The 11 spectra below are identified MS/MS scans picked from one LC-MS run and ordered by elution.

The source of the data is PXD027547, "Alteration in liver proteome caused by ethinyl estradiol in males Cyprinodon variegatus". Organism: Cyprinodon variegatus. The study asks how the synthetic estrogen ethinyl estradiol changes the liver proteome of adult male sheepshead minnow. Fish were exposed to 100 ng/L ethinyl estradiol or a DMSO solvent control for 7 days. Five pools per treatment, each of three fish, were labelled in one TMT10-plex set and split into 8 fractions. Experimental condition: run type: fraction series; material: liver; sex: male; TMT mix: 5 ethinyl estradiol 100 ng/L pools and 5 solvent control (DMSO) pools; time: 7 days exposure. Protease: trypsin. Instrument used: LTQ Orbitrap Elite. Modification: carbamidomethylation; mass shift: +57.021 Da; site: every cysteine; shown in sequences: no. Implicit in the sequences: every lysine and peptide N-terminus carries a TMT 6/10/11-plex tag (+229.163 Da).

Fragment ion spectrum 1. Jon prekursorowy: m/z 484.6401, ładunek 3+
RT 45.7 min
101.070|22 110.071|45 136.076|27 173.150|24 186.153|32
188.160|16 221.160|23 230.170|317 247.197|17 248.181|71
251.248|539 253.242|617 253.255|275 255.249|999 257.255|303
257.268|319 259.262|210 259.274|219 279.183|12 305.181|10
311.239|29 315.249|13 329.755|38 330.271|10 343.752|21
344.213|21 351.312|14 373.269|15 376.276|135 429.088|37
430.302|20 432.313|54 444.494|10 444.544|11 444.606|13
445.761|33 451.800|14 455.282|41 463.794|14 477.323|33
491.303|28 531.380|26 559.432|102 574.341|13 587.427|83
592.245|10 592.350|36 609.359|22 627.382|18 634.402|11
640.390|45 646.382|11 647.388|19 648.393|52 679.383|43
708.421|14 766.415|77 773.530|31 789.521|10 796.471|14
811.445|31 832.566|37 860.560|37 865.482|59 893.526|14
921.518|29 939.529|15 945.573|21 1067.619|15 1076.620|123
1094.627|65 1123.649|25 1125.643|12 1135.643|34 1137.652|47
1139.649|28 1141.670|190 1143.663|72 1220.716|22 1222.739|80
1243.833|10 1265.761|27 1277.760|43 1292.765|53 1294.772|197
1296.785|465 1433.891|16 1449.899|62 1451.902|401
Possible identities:
1. KVSSTDK 90%
Peak labels:
230.170  whole tag
343.752  b2++
376.276  y1
491.303  y2
559.432  a1
574.341  y3-H2O
587.427  b1
592.350  y3
679.383  y4
766.415  y5
773.530  b3
832.566  a4
860.560  b4
865.482  y6
1451.902  precursor

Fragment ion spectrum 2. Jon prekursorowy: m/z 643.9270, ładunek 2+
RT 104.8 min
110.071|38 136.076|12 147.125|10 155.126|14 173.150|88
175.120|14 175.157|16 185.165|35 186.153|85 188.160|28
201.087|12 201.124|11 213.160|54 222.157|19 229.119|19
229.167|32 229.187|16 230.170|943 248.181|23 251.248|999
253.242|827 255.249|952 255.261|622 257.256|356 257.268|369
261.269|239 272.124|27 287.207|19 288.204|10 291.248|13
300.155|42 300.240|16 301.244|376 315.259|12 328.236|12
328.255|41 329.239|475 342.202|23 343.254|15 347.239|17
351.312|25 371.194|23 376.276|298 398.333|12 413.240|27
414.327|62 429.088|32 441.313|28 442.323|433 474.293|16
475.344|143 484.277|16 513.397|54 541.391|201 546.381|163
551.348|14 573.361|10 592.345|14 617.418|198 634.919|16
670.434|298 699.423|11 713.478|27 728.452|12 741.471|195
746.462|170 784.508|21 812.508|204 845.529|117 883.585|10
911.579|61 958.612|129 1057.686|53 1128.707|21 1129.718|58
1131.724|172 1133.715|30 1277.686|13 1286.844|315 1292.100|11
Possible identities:
1. VLVEAAVK 99%
Peak labels:
230.170  whole tag
272.124  int(EAA)
300.155  int(VEA)
301.244  a1
329.239  b1
342.202  int(LVE)
371.194  int(VEAA)
376.276  y1
413.240  int(LVEA)
414.327  a2
442.323  b2
475.344  y2
513.397  a3
541.391  b3
546.381  y3
617.418  y4
634.919  precursor-H2O++
670.434  b4
713.478  a5
728.452  y5-H2O
741.471  b5
746.462  y5
784.508  a6
812.508  b6
845.529  y6
883.585  a7
911.579  b7
958.612  y7
1286.844  precursor

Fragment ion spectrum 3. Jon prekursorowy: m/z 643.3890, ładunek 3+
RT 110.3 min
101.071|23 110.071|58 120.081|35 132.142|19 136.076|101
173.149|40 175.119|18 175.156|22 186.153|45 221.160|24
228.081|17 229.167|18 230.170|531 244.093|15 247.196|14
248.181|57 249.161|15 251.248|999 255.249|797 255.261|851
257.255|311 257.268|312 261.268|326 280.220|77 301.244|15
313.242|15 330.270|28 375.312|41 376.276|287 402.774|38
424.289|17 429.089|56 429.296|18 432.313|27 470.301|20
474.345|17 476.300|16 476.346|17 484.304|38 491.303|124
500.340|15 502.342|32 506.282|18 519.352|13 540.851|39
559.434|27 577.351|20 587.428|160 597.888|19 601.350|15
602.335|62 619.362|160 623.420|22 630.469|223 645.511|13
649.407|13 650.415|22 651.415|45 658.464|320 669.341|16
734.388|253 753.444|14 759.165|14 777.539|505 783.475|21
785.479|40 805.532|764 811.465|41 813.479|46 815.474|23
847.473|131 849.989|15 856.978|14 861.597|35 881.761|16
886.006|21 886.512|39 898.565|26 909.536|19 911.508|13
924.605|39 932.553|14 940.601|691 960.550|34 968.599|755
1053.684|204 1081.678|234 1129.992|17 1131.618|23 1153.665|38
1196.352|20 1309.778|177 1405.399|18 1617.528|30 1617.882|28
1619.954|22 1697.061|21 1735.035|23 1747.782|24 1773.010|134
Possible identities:
1. KAFYIIDQDK 99%
Peak labels:
101.071  imm Q
120.081  imm F
136.076  imm Y
230.170  whole tag
376.276  y1
491.303  y2
559.434  a1
587.428  b1
597.888  b6++
601.350  y3-H2O
602.335  y3-NH3
619.362  y3
630.469  a2
658.464  b2
734.388  y4
777.539  a3
805.532  b3
847.473  y5
940.601  a4
960.550  y6
968.599  b4
1053.684  a5
1081.678  b5

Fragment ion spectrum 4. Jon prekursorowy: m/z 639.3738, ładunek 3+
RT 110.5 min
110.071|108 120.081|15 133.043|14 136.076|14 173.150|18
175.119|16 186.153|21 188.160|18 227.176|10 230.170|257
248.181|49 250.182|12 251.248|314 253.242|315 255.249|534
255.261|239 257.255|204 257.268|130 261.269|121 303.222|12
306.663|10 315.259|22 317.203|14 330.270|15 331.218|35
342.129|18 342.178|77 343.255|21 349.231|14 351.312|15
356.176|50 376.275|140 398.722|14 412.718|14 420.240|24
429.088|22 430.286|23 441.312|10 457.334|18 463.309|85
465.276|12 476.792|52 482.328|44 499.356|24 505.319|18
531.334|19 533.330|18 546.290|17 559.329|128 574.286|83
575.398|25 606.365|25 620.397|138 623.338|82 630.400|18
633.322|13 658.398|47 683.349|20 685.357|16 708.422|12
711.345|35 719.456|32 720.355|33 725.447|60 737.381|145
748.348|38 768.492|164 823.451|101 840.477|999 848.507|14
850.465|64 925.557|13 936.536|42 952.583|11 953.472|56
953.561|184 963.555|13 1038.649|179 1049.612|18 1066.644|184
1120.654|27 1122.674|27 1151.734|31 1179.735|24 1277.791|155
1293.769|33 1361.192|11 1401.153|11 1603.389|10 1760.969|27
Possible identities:
1. IRPEDIIINCSK 99%
Peak labels:
133.043  imm C(cam)
230.170  whole tag
250.182  b2++
315.259  a1
342.129  int(PED)
343.255  b1
376.275  y1
463.309  y2
482.328  b2-NH3
499.356  b2
623.338  y3
708.422  b4-NH3
720.355  y4-NH3
725.447  b4
737.381  y4
823.451  b5-NH3
840.477  b5
850.465  y5
936.536  b6-NH3
953.561  b6
963.555  y6
1038.649  a7
1049.612  b7-NH3
1066.644  b7
1151.734  a8
1179.735  b8
1293.769  b9
Probably mixed in: TVEVPFK/2 at m/z 639.40, with b2 430.286, b3 559.329, y3 620.397, b4 658.398, y5 848.507

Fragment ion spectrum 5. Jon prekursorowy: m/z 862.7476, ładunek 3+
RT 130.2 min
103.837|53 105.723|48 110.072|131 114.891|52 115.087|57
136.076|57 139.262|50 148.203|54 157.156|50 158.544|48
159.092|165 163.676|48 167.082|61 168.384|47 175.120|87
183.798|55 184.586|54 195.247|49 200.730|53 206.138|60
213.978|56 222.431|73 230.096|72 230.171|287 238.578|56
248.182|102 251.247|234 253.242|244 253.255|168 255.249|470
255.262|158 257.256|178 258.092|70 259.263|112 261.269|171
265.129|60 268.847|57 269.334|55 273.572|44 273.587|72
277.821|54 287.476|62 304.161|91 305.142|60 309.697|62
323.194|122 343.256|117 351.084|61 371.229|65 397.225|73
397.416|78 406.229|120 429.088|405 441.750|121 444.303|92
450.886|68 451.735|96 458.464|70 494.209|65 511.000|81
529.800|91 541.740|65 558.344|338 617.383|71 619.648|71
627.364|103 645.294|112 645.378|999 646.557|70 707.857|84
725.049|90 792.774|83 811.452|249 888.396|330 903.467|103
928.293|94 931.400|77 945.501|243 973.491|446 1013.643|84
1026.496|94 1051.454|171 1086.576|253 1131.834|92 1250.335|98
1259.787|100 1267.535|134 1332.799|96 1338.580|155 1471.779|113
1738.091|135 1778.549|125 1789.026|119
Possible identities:
1. LTNSPCALVASQYGWSGNM(+15.99)ER 90%
Peak labels:
136.076  imm Y
159.092  imm W
175.120  y1
230.171  whole tag
304.161  y2
343.256  b1
371.229  int(LVAS)
444.303  b2
558.344  b3
617.383  a4
627.364  b4-H2O
645.294  y6-CH4SO
645.378  b4
888.396  y8-CH4SO
945.501  a7
973.491  b7
1051.454  y9-CH4SO
1086.576  b8
1471.779  b12

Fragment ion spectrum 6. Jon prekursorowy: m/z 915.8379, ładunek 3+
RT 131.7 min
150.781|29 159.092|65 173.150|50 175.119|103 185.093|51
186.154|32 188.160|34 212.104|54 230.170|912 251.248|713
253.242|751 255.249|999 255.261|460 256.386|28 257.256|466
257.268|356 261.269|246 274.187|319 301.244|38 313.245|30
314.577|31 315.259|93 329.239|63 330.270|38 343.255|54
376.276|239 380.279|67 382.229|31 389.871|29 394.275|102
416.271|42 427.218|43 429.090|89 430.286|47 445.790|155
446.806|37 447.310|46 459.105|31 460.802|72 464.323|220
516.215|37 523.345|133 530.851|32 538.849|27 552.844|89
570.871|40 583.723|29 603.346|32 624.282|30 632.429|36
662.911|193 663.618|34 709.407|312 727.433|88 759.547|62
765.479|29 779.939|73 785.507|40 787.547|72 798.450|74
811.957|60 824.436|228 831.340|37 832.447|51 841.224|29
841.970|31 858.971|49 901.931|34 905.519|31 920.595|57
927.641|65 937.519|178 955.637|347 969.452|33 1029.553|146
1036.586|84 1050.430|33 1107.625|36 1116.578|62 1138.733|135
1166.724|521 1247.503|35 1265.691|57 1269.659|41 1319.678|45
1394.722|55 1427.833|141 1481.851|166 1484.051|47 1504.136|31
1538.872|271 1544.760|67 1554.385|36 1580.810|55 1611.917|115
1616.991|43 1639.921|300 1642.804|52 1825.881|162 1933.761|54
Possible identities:
1. VSFKPSPPEMASPSIEITDVR 90%
Peak labels:
175.119  y1
230.170  whole tag
274.187  y2
301.244  a1
329.239  b1
416.271  b2
460.802  b4++
552.844  b6++
603.346  y5
779.939  b10++
858.971  b12++
920.595  b4
1029.553  y9
1116.578  y10
1427.833  b9
1544.760  y14
1825.881  y17

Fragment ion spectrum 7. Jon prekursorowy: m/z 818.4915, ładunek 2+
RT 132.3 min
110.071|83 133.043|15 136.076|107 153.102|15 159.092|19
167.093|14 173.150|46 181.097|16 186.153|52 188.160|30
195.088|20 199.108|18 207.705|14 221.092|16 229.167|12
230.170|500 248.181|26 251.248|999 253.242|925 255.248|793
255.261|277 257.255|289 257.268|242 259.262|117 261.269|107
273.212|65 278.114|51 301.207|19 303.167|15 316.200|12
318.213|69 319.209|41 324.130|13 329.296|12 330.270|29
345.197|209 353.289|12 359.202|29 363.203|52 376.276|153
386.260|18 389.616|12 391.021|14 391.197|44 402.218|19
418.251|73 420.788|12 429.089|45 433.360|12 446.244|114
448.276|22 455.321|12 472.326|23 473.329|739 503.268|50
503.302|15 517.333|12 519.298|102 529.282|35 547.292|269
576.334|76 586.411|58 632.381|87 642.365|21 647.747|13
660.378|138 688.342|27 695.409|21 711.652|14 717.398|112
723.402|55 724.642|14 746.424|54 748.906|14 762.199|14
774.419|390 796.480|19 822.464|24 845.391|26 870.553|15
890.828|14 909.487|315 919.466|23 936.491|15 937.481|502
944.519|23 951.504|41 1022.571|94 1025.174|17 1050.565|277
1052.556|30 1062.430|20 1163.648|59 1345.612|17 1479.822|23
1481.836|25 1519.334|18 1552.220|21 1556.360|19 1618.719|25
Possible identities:
1. DTTLGGYLIPK 99%
Peak labels:
136.076  imm Y
230.170  whole tag
278.114  int(GGY)
345.197  b1
376.276  y1
391.197  int(LGGY)
418.251  a2
446.244  b2
455.321  y2-H2O
473.329  y2
519.298  a3
529.282  b3-H2O
547.292  b3
586.411  y3
632.381  a4
642.365  b4-H2O
660.378  b4
717.398  b5
746.424  a6
774.419  b6
909.487  a7
919.466  b7-H2O
937.481  b7
1022.571  a8
1050.565  b8
1163.648  b9

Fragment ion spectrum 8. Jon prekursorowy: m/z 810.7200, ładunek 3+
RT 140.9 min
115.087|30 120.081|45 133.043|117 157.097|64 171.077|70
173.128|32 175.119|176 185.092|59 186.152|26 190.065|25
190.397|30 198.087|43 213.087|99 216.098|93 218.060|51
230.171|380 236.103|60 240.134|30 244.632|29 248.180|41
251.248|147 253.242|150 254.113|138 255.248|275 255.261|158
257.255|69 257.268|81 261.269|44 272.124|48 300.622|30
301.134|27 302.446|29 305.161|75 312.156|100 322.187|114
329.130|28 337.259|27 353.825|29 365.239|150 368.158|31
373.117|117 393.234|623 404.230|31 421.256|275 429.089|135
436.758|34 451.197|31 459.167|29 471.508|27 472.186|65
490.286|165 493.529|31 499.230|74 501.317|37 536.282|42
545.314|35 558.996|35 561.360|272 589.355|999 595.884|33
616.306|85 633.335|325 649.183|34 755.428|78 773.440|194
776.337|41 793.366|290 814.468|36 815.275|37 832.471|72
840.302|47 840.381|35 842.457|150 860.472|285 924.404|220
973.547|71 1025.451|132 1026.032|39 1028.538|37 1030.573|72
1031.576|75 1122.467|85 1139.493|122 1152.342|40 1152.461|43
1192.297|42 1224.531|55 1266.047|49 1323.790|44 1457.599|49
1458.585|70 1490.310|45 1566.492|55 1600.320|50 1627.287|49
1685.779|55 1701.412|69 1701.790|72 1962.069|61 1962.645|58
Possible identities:
1. YPVPSSLGCTNTMCPDVFR 99%
Peak labels:
120.081  imm F
133.043  imm C(cam)
157.097  int(PS-CO)
175.119  y1
185.092  int(PS)
190.065  int(GC-CO)
198.087  int(TN-H2O)
213.087  int(PD)
216.098  int(TN)
218.060  int(GC)
230.171  whole tag
254.113  int(PSS-H2O)
272.124  int(PSS)
305.161  y2-NH3
312.156  int(PDV)
322.187  y2
365.239  a1
373.117  int(CPD)
393.234  b1
404.230  y3-NH3
421.256  y3
472.186  int(CPDV)
490.286  b2
536.282  y4
561.360  a3
589.355  b3
616.306  y5-NH3
633.335  y5
755.428  b5-H2O
773.440  b5
776.337  y6-NH3
793.366  y6
832.471  a6
842.457  b6-H2O
860.472  b6
924.404  y7
973.547  b7
1025.451  y8
1030.573  b8
1031.576  b8 isotope
1122.467  y9-NH3
1139.493  y9
1457.599  y12

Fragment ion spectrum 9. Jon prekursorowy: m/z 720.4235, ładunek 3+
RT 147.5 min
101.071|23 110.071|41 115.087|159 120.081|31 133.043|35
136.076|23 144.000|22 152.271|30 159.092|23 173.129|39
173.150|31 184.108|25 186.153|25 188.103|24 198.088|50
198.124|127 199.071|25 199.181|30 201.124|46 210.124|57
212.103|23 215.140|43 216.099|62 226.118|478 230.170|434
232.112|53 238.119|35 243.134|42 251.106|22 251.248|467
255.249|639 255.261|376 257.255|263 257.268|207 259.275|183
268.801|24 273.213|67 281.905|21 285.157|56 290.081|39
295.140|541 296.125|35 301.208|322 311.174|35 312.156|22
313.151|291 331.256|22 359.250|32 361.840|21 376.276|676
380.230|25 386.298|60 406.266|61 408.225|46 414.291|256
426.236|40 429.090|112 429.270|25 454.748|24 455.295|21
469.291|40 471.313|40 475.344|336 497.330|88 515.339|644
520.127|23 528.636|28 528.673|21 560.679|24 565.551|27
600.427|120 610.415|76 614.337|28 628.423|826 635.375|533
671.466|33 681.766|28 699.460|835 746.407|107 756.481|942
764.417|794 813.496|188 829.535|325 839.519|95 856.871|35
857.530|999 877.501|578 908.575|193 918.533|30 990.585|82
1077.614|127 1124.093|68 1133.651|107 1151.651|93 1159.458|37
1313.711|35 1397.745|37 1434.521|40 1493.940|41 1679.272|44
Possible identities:
1. AITIAGTPQSIIECVK 99%
Peak labels:
101.071  imm Q
133.043  imm C(cam)
173.129  int(SI-CO)
188.103  int(QS-CO)
198.088  int(QS-H2O)
198.124  int(PQ-CO)
201.124  int(SI)
215.140  int(IT)
216.099  int(QS)
226.118  int(PQ)
230.170  whole tag
243.134  int(IE)
273.213  a1
290.081  int(EC)
295.140  int(PQS-H2O)
301.208  b1
313.151  int(PQS)
359.250  y1-NH3
376.276  y1
386.298  a2
414.291  b2
426.236  int(PQSI)
475.344  y2
497.330  b3-H2O
515.339  b3
600.427  a4
610.415  b4-H2O
628.423  b4
635.375  y3
671.466  a5
699.460  b5
746.407  y4-H2O
756.481  b6
764.417  y4
829.535  a7
839.519  b7-H2O
857.530  b7
877.501  y5
990.585  y6
1077.614  y7
1151.651  b10-H2O

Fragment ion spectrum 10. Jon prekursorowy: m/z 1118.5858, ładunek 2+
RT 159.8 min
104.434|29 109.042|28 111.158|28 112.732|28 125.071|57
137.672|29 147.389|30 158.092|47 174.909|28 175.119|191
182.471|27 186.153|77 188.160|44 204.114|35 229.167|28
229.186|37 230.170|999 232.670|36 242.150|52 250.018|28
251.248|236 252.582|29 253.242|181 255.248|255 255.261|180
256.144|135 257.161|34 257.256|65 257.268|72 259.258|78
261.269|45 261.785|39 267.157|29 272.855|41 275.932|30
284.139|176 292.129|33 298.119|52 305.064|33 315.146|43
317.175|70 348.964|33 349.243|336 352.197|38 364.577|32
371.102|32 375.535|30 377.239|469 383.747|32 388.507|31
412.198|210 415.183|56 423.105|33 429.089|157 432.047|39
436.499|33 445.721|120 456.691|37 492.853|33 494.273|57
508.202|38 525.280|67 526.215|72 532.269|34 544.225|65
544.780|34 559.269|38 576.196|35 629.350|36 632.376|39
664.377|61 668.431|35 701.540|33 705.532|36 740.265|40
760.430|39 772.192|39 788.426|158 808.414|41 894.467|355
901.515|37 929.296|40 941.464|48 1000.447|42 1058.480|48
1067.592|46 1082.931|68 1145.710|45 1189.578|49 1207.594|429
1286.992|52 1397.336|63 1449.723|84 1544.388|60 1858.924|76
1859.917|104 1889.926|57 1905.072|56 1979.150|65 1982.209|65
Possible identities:
1. FPWQLQPTDTEVAGYVR 99%
Peak labels:
158.092  y1-NH3
175.119  y1
230.170  whole tag
257.161  y2-NH3
292.129  int(AGY)
349.243  a1
377.239  b1
412.198  int(PWQ)
415.183  int(PTDT)
494.273  y4
525.280  int(PWQL)
544.225  int(PTDTE)
632.376  a3
664.377  y6
760.430  a4
788.426  b4
894.467  y8
901.515  b5
1189.578  y11-H2O
1207.594  y11
1859.917  y16

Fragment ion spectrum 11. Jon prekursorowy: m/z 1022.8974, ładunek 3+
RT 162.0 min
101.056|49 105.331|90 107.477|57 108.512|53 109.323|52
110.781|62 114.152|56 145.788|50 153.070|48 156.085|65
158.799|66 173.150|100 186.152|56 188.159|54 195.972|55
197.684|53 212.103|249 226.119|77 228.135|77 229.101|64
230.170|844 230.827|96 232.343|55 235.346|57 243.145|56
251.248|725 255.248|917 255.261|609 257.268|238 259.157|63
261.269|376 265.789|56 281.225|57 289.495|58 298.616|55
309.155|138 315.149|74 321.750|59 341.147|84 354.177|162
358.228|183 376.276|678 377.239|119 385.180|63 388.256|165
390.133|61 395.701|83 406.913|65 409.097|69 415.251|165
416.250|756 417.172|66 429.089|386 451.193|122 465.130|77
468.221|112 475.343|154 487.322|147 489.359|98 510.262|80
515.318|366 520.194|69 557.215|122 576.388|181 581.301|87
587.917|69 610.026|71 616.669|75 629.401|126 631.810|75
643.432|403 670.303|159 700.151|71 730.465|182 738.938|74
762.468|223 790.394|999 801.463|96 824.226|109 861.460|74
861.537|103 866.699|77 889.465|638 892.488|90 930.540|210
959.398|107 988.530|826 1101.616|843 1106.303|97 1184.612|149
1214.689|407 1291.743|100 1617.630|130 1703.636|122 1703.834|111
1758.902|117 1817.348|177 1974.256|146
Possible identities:
1. QGPYDVVLLPGGMPGAQNLAESPAVK 90%
Peak labels:
212.103  int(PGG)
226.119  int(PGA)
230.170  whole tag
354.177  int(PGAQ)
358.228  b1
376.276  y1
415.251  b2
468.221  int(PGAQN)
475.343  y2
581.301  int(PGAQNL)
643.432  y4
730.465  y5
790.394  b5
889.465  b6
930.540  y7
988.530  b7
1101.616  b8
1214.689  b9